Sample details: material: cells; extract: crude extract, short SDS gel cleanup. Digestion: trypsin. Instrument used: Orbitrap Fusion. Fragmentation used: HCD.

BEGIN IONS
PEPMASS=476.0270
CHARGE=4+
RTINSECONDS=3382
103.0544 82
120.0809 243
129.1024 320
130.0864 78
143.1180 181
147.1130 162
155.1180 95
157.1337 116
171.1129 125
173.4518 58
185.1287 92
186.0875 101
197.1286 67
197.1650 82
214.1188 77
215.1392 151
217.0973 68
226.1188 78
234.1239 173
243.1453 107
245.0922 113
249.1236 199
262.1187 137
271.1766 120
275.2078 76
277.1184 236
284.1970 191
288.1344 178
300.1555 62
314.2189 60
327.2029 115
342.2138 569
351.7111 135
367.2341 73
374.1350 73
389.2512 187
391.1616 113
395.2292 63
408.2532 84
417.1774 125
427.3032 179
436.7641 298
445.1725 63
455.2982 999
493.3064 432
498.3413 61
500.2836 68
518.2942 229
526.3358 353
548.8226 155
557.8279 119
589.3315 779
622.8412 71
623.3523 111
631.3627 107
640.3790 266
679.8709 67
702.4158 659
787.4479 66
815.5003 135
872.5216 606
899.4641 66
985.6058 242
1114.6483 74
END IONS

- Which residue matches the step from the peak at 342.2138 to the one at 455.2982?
  The interval measures 113.0844 and matches leucine or isoleucine (L/I), residue mass 113.0841.

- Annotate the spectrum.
  y1	147.1130
y2	275.2078
y3	389.2512
y4	518.2942
y5	589.3315
y6	702.4158
y6²⁺	351.7111
y7	815.5003
y7²⁺	408.2532
y8	872.5216
y8²⁺	436.7641
y9	985.6058
y9²⁺	493.3064
y10	1114.6483
y10²⁺	557.8279
y11²⁺	631.3627
b3	271.1766
b4	342.2138
b5	455.2982
b6	526.3358
b7	640.3790
b8	787.4479
y1-H2O	129.1024
y1-NH3	130.0864
y4-H2O	500.2836
y10-H2O²⁺	548.8226
y12-NH3²⁺	679.8709
b7-NH3	623.3523
b9-NH3	899.4641
a4	314.2189
a5	427.3032
a6	498.3413
internal LG-CO	143.1180
internal AL-CO	157.1337
internal LG	171.1129
internal AL	185.1287
internal AN	186.0875
internal AAA	214.1188
internal NF-CO	234.1239
internal NK	243.1453
internal FE-CO	249.1236
internal NF	262.1187
internal FE	277.1184
internal LGL	284.1970
internal ELG	300.1555
internal AAAL	327.2029
internal NFE	391.1616
imm. F	120.0809

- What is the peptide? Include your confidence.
  KAAALANFELGLLAENKK
Est. probability: 99%

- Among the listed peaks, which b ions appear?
  b3, b4, b5, b6, b7 and b8.

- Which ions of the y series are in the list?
  y1, y2, y3, y4, y5, y6, y7, y8, y9, y10 and y11.